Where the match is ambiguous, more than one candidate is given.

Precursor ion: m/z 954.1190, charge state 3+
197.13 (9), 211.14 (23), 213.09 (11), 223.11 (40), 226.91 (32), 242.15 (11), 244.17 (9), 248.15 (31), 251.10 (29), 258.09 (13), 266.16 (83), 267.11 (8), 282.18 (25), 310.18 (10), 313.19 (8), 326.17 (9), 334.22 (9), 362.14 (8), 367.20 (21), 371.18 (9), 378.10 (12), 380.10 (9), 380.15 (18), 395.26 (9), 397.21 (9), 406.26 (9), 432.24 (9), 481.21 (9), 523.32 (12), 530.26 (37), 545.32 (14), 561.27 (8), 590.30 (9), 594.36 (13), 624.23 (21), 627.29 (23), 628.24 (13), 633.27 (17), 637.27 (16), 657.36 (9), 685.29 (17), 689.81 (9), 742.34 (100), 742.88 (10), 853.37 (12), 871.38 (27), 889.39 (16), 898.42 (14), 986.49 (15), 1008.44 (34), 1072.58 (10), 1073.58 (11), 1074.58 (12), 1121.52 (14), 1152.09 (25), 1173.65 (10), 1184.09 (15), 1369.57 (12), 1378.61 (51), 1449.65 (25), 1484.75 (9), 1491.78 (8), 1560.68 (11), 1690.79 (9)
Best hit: HKPC[+47.9847]LFDPLALQAPC[+57.0215]LHEPDYGYK
Estimated probability: 85%
PTMs: trioxidation on C4 and carbamidomethylation on C15
Formula: C129H190N32O38S2
Matched intensity: 63%
Protein: Na+/K+ ATPase beta subunit (A4LAB0)
Residues: 153-176
Residues whose order the peaks leave open: H1-K2, P3-L5, F6-D7, P8-A10, L11-Q12, P14-C15, P19-D20, Y23-K24
Peak labels: 742.34 [y6] | 266.16 [b2] | 1378.61 [y11] | 530.26 [y4] | 1008.44 [y8] | 248.15 [b2-H2O] | 871.38 [y7] | 1449.65 [y12] | 282.18 [internal-PLA] | 627.29 [b5] | 211.14 [internal-PL] | 624.23 [internal-PC[+47.9847]LFD] | 367.20 [y3] | 889.39 [b7] | 986.49 [y17++] | 1121.52 [y9] | 594.36 [internal-PLALQA] | 258.09 [internal-PC[+57.0215]] | 853.37 [y7-H2O] | 523.32 [internal-PLALQ] | 213.09 [internal-DP] | 242.15 [internal-LQ] | 1560.68 [y13-NH3] | 310.18 [y2] | 397.21 [internal-DPLA] | 689.81 [y11++] | 1690.79 [y14] | 371.18 [internal-PC[+57.0215]L] | 395.26 [internal-PLAL] | 326.17 [internal-DPL] | 313.19 [internal-ALQ] | 267.11 [internal-HE] | 362.14 [internal-PC[+47.9847]L] | 561.27 [y9++]

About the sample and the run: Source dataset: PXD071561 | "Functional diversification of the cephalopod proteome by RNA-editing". Species of origin: Doryteuthis pealeii. The proteins underwent trypsin digestion. MS/MS on Orbitrap Exploris 480, fragmentation by HCD.